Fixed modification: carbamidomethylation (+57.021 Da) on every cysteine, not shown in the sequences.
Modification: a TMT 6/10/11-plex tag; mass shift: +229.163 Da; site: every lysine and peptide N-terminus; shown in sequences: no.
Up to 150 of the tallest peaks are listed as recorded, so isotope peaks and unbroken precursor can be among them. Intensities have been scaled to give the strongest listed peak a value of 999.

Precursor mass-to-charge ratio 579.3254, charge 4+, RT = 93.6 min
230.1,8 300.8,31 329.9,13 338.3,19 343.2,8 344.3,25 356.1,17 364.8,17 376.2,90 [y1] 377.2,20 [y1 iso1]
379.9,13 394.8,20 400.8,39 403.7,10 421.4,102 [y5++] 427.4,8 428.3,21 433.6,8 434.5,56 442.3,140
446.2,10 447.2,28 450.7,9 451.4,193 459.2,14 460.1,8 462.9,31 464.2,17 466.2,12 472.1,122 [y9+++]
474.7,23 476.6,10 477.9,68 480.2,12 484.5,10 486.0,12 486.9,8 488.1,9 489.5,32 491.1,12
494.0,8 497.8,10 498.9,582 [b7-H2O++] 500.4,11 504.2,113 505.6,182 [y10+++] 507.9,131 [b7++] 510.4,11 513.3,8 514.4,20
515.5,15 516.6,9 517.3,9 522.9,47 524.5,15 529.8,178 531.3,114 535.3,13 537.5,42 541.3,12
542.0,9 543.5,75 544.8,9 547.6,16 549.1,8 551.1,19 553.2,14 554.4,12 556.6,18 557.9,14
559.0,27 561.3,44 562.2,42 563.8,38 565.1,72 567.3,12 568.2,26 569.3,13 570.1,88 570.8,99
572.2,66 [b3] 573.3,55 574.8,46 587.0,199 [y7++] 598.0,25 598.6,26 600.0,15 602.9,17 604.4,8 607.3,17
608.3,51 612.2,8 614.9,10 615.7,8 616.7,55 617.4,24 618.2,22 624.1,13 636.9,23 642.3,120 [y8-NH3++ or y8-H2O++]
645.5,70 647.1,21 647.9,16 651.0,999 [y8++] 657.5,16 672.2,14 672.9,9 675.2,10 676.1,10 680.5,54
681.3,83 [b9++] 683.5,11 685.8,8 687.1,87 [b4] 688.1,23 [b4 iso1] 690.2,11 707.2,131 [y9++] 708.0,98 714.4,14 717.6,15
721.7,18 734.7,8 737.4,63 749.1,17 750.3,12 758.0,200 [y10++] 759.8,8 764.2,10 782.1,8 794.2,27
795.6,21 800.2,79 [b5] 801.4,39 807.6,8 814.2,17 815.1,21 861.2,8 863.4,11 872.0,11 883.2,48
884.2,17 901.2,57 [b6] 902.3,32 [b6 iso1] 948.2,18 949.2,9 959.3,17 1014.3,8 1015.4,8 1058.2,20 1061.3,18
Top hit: DNIDITLQW[Dioxidation]LIQHSK
Confidence: 0.85
Also possible: none
Molecular formula: C98[13C]8H170N24[15N]2O31 | Calculated mass: 2313.2734 Da | Stretches of unproven order: D1-I3, I11-S14

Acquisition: This sample is of Mus musculus origin. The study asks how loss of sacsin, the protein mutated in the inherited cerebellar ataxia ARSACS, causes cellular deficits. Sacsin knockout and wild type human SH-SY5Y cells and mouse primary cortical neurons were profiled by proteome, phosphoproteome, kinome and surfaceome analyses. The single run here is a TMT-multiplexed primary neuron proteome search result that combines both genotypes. The proteins were cleaved with trypsin. The data were collected using CID fragmentation. Expect fragment mass errors of up to 0.5 m/z.